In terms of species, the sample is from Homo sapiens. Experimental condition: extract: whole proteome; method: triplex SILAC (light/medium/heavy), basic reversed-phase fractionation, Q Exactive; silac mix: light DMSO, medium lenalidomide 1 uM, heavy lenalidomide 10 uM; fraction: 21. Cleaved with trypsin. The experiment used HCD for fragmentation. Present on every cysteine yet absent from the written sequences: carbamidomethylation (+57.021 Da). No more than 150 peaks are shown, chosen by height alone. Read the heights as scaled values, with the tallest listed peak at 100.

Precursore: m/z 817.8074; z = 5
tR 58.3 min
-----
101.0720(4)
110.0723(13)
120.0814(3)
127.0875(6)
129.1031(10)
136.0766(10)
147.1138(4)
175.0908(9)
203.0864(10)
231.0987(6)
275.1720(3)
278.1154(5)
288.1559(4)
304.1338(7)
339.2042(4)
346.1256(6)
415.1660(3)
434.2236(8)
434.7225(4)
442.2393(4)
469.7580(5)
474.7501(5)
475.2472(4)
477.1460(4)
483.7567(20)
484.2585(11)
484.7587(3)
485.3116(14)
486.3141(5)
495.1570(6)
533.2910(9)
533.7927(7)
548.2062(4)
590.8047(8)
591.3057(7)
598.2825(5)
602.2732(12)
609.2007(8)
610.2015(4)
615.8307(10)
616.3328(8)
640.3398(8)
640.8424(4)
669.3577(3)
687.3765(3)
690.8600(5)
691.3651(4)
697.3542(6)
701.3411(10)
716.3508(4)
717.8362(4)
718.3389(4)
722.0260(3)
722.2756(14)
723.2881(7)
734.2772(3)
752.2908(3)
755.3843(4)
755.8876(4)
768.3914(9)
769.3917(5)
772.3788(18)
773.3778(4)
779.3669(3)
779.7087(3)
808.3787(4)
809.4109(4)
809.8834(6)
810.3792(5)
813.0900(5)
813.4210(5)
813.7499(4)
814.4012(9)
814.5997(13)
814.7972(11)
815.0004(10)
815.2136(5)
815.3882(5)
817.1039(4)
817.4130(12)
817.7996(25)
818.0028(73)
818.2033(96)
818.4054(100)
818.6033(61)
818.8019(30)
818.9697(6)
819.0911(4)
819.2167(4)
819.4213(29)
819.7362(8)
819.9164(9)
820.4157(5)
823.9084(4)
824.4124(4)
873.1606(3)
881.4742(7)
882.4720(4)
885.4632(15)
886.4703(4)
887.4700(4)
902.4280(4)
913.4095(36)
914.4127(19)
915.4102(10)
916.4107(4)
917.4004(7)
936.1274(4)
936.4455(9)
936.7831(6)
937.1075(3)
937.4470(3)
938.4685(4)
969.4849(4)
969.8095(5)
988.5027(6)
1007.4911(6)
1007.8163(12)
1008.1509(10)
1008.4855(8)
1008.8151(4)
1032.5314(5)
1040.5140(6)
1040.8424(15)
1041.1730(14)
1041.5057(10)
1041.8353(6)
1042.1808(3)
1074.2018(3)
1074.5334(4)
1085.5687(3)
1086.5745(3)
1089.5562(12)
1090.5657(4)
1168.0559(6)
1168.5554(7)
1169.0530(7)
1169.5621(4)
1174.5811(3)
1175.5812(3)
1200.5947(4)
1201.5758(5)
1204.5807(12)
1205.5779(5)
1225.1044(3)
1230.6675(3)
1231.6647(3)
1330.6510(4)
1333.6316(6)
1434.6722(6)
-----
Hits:
* HKDKEQTVVDVTEQLGDCKLDSQEKDATCELPLQK (99%)
Modified residues: only the fixed ones | Mass error: +6.8 ppm | Matched intensity: 27% | Bonds covered: 16 of 34 | Order taken from the database: H1-T7, G16-D21, S22-Q23, E24-K25, D26-A27, T28-L31, P32-L33
Marked peaks: b14 2+ 819.4213, b8 2+ 483.7567, y27 3+ M+1 1040.8424, y27 3+ M+2 1041.1730, y4 485.3116, prec-NH3 5+ M+1 814.5997, immonium H 110.0723, prec-NH3 5+ M+2 814.7972, b8 2+ M+1 484.2585, y1-H2O 129.1031, prec-NH3 5+ M+3 815.0004, y27 3+ M+3 1041.5057, b9 2+ 533.2910, prec-NH3 5+ 814.4012, b14 2+ M+1 819.9164, b10 2+ 590.8047, b11 2+ 640.3398, b7 2+ 434.2236, y20 2+ M+2 1169.0530, b10 2+ M+1 591.3057, y20 2+ M+1 1168.5554, b9 2+ M+1 533.7927, y27 3+ 1040.5140, y20 2+ 1168.0559, y8 988.5027, y26 3+ 1007.4911, b14 2+ M+2 820.4157, b12 2+ 690.8600, b8-H2O 2+ 474.7501, y4 M+1 486.3141, y14-NH3 2+ 815.3882, b11 2+ M+1 640.8424, b8-H2O 2+ M+1 475.2472, b13 2+ 755.3843, b12 2+ M+1 691.3651, y14 2+ M+1 824.4124, y20 2+ M+3 1169.5621, b13 2+ M+1 755.8876, PLQ internal 339.2042, y24 3+ 936.1274, y14 2+ 823.9084, y12 2+ 716.3508, immonium Q 101.0720, y23 3+ 902.4280, b7 2+ M+1 434.7225, y1 147.1138, y10 1174.5811, y2 275.1720, b8 2+ M+2 484.7587, y10 M+1 1175.5812